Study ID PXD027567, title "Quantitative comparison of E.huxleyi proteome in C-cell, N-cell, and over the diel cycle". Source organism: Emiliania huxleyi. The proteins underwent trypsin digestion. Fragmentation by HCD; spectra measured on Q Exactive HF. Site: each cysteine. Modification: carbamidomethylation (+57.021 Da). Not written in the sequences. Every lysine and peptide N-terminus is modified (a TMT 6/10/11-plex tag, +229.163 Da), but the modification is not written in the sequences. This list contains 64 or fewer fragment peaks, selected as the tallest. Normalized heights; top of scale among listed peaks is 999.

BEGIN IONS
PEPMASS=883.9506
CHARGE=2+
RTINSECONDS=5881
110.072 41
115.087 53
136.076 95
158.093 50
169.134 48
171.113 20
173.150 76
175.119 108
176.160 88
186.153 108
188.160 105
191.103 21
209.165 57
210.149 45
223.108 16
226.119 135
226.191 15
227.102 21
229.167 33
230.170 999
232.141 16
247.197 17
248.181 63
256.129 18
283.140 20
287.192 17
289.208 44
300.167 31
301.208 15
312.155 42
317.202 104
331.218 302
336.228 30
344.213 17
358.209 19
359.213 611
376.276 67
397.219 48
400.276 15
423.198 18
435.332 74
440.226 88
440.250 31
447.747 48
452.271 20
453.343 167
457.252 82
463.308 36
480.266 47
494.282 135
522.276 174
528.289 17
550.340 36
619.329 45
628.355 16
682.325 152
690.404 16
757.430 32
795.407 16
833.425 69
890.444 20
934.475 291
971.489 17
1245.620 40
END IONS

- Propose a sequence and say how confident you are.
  {"EYPVDGVSYAPQGR": 0.99}

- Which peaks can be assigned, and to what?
  136.08 = Y immonium | 158.09 = y1-NH3 | 175.12 = y1 | 226.12 = int. PQ | 230.17 = intact tag | 232.14 = y2 | 283.14 = int. PQG | 312.16 = int. PVD | 331.22 = a1 | 359.21 = b1 | 440.23 = y4-NH3 | 457.25 = y4 | 494.28 = a2 | 522.28 = b2 | 528.29 = y5 | 619.33 = b3 | 833.43 = b5 | 890.44 = b6 | 934.48 = y9 | 1245.62 = y12

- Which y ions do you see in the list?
  y1, y2, y4, y5, y9 and y12.